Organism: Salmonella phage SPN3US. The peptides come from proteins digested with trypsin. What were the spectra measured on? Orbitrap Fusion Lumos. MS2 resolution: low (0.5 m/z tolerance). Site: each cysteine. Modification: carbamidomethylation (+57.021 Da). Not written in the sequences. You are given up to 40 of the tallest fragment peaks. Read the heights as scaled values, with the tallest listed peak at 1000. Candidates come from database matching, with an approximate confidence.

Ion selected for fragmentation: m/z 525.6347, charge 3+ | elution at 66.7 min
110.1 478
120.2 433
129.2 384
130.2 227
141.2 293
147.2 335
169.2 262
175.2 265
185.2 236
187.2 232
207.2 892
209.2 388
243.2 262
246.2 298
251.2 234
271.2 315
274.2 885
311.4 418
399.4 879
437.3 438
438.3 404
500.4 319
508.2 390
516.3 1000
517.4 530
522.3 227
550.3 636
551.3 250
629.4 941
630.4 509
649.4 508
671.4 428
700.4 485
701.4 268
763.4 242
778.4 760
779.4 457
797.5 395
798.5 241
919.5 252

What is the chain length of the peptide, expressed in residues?
Residues: 15.

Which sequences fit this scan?
GEIHIVEPALGNVVK 99%

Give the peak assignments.
147.2 [y1+]; 246.2 [y2+]; 516.3 [y5+]; 629.4 [y6+]; 700.4 [y7+]; 797.5 [y8+]; 399.4 [y8++]; 187.2 [b2+]; 437.3 [b4+]; 550.3 [b5+]; 649.4 [b6+]; 778.4 [b7+]; 129.2 [y1-H2O+]; 522.3 [a5+]; 110.1 [H immonium]; 551.3 [b5+ isotope]; 630.4 [y6+ isotope]; 701.4 [y7+ isotope]; 779.4 [b7+ isotope]; 798.5 [y8+ isotope]

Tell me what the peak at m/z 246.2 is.
m/z 246.2 is assigned as y2+, that is, the last 2 residues (VK), charge 1+.

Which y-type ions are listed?
y1, y2, y5, y6, y7 and y8.

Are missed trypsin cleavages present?
Missed sites: 0.

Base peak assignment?
The signal at m/z 516.3 corresponds to y5+, namely the last 5 residues (GNVVK), charge 1+.